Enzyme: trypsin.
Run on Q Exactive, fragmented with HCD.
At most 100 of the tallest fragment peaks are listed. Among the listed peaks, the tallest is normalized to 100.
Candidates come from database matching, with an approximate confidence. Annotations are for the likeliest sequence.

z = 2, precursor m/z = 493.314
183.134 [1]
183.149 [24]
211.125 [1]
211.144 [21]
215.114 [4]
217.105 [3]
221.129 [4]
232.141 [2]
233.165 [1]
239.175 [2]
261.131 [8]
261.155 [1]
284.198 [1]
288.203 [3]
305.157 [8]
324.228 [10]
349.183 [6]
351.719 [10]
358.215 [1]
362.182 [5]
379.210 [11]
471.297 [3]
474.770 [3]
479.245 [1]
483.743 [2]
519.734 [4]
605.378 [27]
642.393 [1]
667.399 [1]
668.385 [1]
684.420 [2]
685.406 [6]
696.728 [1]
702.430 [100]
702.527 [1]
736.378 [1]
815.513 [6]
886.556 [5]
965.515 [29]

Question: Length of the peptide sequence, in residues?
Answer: Residues: 9.

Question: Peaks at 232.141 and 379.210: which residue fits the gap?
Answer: Delta = 147.069; match: phenylalanine (F) (residue mass 147.068).

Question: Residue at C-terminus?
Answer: The residue is arginine (R).

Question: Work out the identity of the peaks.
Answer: 232.141 = y2, 379.210 = y3, 605.378 = y5, 702.430 = y6, 351.719 = y6^2, 815.513 = y7, 886.556 = y8, 284.198 = b3, 215.114 = y2-NH3, 362.182 = y3-NH3, 685.406 = y6-NH3, 183.149 = int(IP-CO), 211.144 = int(IP), 324.228 = int(IPL), 471.297 = int(PLLF)

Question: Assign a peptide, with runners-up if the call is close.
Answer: VAIPLLFGR, confident

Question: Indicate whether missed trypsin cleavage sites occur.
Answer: No missed sites.

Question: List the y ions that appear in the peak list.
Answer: y2, y3, y5, y6, y7 and y8.